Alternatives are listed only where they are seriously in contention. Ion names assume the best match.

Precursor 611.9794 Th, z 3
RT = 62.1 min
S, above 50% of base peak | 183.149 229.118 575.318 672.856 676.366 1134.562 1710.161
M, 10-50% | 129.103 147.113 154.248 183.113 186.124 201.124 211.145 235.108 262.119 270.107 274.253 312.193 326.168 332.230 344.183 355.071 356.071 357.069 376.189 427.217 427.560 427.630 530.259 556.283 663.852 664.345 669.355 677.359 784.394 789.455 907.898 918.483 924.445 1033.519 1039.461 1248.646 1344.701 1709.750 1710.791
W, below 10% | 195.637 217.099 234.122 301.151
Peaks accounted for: y(1) = 147.11, y(3) = 332.23, y(6) = 575.32, y(7) = 676.37, y(8) = 789.46, y(9) = 918.48, y(10) = 1033.52, y(11) = 1134.56, y(13) = 1344.70, y(13)++ = 672.86, b(2) = 229.12, b(3) = 376.19, y(1)-H2O = 129.10, y(13)-H2O++ = 663.85, y(13)-NH3++ = 664.35, b(7)-NH3 = 784.39, a(2) = 201.12, int. PL-CO = 183.15, int. GK = 186.12, int. PL = 211.15, int. FN = 262.12, int. DGK = 301.15, int. PLT = 312.19, int. ELT = 344.18, int. PLTD = 427.22
Assignment: LDFNPLTDELTGADGKK, firm
Modified residues: none
Calculated monoisotopic mass: 1832.9156 Da
Share of listed intensity explained: 67%
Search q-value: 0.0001
Protein's organism: Drosophila melanogaster
Observed mass: 1832.916 Da
Residues whose order the peaks leave open: L1-D2, P5-L6, G12-D14, G15-K16

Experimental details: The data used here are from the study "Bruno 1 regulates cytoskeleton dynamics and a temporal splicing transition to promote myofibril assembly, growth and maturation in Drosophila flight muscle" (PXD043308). The material is from Drosophila melanogaster. Recorded for this sample: material: flight muscle. Digestion was done with trypsin. The instrument in this experiment was Q Exactive HF; ions were fragmented by HCD.